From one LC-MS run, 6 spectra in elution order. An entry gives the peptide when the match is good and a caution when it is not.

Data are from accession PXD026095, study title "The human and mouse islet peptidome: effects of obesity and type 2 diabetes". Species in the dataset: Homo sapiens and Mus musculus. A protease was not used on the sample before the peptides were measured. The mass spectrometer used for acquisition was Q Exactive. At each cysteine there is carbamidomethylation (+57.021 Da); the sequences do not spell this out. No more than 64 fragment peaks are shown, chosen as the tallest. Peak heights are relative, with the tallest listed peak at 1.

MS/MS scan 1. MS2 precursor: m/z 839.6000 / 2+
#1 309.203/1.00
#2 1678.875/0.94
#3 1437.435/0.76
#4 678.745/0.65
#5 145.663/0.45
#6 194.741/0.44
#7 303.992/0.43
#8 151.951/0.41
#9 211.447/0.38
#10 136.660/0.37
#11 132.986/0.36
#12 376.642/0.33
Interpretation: none found

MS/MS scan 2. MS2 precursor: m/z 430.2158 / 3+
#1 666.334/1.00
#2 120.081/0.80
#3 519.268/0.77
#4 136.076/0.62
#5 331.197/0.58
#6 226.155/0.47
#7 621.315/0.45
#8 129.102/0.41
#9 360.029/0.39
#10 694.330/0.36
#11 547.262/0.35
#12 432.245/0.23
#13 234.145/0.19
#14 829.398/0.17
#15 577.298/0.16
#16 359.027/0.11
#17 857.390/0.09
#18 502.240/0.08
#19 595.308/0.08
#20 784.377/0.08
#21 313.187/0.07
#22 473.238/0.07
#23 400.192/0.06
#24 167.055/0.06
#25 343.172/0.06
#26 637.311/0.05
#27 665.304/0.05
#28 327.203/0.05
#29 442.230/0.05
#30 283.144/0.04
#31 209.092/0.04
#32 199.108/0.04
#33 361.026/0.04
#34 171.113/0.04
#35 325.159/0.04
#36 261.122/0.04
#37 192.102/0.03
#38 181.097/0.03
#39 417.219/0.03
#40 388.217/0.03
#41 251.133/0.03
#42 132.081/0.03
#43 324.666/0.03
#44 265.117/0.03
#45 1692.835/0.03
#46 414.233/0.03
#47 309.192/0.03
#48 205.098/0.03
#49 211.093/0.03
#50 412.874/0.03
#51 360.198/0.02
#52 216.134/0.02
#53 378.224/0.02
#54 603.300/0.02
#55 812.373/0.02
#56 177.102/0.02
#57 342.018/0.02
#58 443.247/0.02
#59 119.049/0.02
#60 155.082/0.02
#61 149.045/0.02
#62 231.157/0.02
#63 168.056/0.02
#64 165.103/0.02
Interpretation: GERGFFYTPKS [secure]
Interpreted peaks:
* 234.145 = y2
* 331.197 = y3
* 432.245 = y4
* 595.308 = y5
* 343.172 = b3
* 400.192 = b4
* 547.262 = b5
* 694.330 = b6
* 857.390 = b7
* 216.134 = y2-18
* 313.187 = y3-18
* 414.233 = y4-18
* 577.298 = y5-18
* 325.159 = b3-18
* 519.268 = a5
* 666.334 = a6
* 829.398 = a7
* 171.113 = int TP-28
* 177.102 = int GF-28
* 181.097 = int TP-18
* 199.108 = int TP
* 205.098 = int GF
* 226.155 = int PK
* 265.117 = int YT
* 309.192 = int TPK-18
* 327.203 = int TPK
* 120.081 = immonium F
* 136.076 = immonium Y

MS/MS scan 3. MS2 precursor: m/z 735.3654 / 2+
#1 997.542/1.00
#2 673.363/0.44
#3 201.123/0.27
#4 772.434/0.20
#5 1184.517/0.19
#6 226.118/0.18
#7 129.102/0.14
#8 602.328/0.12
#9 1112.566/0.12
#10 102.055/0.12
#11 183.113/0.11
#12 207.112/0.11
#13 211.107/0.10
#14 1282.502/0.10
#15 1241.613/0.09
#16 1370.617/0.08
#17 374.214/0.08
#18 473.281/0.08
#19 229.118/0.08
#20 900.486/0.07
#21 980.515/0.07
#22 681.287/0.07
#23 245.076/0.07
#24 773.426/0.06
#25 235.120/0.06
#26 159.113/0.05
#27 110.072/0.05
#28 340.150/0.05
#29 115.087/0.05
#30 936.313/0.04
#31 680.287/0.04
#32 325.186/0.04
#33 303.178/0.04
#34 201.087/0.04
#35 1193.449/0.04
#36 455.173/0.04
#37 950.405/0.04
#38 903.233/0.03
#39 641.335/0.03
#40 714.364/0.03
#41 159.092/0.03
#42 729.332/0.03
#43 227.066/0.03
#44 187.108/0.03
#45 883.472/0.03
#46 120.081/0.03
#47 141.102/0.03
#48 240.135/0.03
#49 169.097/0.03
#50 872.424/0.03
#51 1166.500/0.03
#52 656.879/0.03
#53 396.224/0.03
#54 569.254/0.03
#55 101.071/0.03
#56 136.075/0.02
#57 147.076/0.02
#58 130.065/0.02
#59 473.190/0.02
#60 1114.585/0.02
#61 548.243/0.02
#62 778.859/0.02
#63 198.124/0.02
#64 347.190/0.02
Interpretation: DLEPNEVRLEQQ [favoured] / DLEPNEVLREQQ [outside chance]
The order of two neighbouring residues is in doubt.
Interpreted peaks for the first candidate:
* 147.076 = y1
* 673.363 = y5
* 772.434 = y6
* 1112.566 = y9
* 1241.613 = y10
* 229.118 = b2
* 569.254 = b5
* 883.472 = y7-18
* 211.107 = b2-18
* 340.150 = b3-18
* 680.287 = b6-18
* 201.123 = a2
* 101.071 = immonium Q
* 102.055 = immonium E

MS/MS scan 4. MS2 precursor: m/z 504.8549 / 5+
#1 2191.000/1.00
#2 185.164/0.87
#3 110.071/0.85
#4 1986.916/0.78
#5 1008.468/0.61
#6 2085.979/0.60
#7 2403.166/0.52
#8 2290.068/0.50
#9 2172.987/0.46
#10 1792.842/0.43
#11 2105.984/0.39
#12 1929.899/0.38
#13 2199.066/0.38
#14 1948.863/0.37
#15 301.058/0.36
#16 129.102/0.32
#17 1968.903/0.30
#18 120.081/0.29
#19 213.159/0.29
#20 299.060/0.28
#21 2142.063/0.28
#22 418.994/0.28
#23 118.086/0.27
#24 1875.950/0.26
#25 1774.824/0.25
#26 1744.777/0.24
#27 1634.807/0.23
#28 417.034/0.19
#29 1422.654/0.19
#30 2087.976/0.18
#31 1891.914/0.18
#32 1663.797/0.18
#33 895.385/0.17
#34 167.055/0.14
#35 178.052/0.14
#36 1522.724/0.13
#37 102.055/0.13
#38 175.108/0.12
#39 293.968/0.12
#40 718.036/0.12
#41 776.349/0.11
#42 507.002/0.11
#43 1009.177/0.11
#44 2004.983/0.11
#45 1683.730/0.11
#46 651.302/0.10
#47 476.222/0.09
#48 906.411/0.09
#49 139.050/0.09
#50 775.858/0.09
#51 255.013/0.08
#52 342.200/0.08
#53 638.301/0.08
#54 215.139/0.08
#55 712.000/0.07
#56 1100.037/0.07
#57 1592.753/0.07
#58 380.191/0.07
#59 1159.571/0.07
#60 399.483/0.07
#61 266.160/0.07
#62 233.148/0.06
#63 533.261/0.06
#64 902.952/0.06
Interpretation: LVELHKDGEEEARQVAAEHGFGV [probable]
Interpreted peaks:
* 118.086 = y1
* 175.108 = y2
* 213.159 = b2
* 342.200 = b3
* 1634.807 = b14
* 902.952 = b16^2+
* 1875.950 = b17
* 2004.983 = b18
* 2142.063 = b19
* 2199.066 = b20
* 1100.037 = b20^2+
* 2403.166 = b22
* 2290.068 = y21-18
* 185.164 = a2
* 380.191 = int ELH
* 102.055 = immonium E
* 110.071 = immonium H
* 120.081 = immonium F

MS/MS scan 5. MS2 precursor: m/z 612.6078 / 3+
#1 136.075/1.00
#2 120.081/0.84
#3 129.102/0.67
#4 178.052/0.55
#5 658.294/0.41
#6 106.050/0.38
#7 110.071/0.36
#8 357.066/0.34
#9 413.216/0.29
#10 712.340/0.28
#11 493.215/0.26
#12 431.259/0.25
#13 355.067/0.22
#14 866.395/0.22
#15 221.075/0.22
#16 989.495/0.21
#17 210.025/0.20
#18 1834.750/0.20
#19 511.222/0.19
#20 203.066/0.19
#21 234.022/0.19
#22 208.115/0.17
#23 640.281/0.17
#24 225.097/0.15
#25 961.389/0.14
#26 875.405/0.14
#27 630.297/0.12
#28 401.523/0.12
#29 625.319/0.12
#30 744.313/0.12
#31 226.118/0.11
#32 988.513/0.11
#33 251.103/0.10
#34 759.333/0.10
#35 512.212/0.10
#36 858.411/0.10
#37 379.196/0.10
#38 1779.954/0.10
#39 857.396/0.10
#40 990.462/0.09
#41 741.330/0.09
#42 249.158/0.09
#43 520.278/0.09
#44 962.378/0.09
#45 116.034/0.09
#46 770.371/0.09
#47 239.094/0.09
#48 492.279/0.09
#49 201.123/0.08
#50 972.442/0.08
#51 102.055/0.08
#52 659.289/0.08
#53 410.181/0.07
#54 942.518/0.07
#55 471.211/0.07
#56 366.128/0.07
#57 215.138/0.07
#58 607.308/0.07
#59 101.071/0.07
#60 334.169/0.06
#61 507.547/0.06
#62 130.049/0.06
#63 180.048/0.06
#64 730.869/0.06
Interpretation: HSQGTFTSDYSKYLDS [secure]
Interpreted peaks:
* 106.050 = y1
* 221.075 = y2
* 625.319 = y5
* 712.340 = y6
* 875.405 = y7
* 225.097 = b2
* 410.181 = b4
* 511.222 = b5
* 658.294 = b6
* 759.333 = b7
* 961.389 = b9
* 203.066 = y2-18
* 607.308 = y5-18
* 857.396 = y7-18
* 972.442 = y8-18
* 493.215 = b5-18
* 640.281 = b6-18
* 741.330 = b7-18
* 630.297 = a6
* 251.103 = int YS
* 366.128 = int SDY
* 379.196 = int YSK
* 492.279 = int SKYL
* 101.071 = immonium Q
* 110.071 = immonium H
* 120.081 = immonium F
* 136.075 = immonium Y

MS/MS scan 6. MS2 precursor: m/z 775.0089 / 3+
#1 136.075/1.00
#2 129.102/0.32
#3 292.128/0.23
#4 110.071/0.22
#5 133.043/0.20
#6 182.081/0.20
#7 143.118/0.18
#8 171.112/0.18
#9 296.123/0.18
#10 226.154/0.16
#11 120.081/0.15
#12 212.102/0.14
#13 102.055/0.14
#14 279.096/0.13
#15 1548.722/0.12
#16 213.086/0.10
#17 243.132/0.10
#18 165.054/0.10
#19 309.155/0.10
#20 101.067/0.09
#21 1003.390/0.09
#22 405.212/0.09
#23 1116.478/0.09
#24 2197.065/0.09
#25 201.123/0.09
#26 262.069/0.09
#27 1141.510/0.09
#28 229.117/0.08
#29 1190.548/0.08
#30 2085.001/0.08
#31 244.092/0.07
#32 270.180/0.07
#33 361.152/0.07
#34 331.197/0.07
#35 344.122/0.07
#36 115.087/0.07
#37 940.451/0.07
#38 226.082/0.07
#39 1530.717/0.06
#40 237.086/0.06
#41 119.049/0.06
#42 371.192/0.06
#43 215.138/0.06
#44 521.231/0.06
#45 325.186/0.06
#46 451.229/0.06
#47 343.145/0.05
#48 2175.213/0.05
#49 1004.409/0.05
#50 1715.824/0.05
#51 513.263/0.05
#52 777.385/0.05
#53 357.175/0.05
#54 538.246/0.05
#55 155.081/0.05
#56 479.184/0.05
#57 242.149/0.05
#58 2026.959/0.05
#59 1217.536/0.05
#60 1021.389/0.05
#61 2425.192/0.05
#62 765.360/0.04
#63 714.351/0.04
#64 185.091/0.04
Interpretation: GIVDQCCTSICSLYQLENY [probable]
Interpreted peaks:
* 182.081 = y1
* 296.123 = y2
* 538.246 = y4
* 171.112 = b2
* 270.180 = b3
* 513.263 = b5
* 1021.389 = b9
* 279.096 = y2-17
* 521.231 = y4-17
* 1003.390 = b9-18
* 1116.478 = b10-18
* 143.118 = a2
* 357.175 = int LEN
* 361.152 = int SIC
* 371.192 = int QLE
* 405.212 = int LYQ
* 102.055 = immonium E
* 133.043 = immonium C(cam)
* 136.075 = immonium Y